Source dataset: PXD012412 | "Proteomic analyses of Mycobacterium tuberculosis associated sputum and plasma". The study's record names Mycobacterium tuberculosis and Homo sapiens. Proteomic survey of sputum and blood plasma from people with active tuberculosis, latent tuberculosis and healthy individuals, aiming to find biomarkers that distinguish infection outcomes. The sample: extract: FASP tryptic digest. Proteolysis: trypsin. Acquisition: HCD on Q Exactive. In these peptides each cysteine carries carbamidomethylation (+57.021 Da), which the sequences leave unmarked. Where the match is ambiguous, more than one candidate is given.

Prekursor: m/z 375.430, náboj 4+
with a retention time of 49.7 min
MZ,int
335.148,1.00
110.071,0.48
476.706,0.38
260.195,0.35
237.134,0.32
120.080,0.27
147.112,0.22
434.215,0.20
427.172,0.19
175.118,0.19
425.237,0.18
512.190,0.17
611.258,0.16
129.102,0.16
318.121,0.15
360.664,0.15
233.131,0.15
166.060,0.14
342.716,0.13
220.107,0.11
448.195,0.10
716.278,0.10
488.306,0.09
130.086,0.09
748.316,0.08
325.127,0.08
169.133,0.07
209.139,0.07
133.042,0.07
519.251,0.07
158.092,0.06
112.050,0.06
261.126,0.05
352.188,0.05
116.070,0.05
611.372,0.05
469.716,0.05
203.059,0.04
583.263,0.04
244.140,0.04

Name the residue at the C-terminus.
Arginine (R)

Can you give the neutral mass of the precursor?
The neutral mass is 1497.691 Da, from (m/z − 1.00728) × 4.

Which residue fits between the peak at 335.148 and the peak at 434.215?
Observed difference: 99.067. Matching residue: valine (V). Residue mass: 99.068.

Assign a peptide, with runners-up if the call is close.
VHCDVHFGLVCR
Confidence: near certain, 99%
Alternative assignments: none close

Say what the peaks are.
- 175.118: y(1)
- 335.148: y(2)
- 434.215: y(3)
- 237.134: b(2)
- 512.190: b(4)
- 611.258: b(5)
- 748.316: b(6)
- 448.195: b(7)^2+
- 476.706: b(8)^2+
- 158.092: y(1)-NH3
- 318.121: y(2)-NH3
- 209.139: a(2)
- 583.263: a(5)
- 110.071: imm(H)
- 120.080: imm(F)
- 133.042: imm(C(cam))

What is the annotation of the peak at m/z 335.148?
That peak, m/z 335.148, is y(2): the last 2 residues (CR), charge 1+.

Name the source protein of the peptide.
Mucin-5B (MUC5B, Q9HC84, Homo sapiens), residues 1566 to 1577.

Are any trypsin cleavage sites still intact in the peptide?
Missed cleavages: none.